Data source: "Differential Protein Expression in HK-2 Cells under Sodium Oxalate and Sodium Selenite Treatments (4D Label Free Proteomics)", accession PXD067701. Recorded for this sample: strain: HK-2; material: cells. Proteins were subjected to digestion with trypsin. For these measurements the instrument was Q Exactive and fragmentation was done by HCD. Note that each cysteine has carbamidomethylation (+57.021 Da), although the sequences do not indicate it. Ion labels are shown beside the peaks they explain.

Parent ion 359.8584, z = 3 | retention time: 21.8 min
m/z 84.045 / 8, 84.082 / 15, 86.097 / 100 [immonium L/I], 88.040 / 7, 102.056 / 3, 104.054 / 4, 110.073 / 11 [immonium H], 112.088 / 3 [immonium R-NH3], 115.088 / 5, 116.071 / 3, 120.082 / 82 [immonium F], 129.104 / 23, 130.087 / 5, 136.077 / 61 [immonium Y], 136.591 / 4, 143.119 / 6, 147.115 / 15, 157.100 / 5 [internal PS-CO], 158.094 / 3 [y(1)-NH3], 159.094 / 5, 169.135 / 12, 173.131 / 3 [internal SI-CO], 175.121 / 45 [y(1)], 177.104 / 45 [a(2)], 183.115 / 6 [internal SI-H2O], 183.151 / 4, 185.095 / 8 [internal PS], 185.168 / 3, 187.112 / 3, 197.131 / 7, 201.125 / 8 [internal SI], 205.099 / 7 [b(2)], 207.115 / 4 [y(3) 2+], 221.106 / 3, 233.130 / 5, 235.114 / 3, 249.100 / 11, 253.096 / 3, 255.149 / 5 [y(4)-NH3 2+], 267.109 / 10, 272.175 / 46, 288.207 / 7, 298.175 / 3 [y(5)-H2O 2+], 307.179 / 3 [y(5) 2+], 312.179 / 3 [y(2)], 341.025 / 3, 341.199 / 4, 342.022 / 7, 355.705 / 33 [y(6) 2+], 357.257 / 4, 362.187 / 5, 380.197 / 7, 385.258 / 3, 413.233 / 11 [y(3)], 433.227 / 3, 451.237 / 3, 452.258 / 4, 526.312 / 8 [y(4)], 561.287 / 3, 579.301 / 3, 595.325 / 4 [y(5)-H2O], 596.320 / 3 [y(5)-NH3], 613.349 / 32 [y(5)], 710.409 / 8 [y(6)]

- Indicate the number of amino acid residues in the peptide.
  9 residues in total.

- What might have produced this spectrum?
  {"GFYPSITHR": 0.99}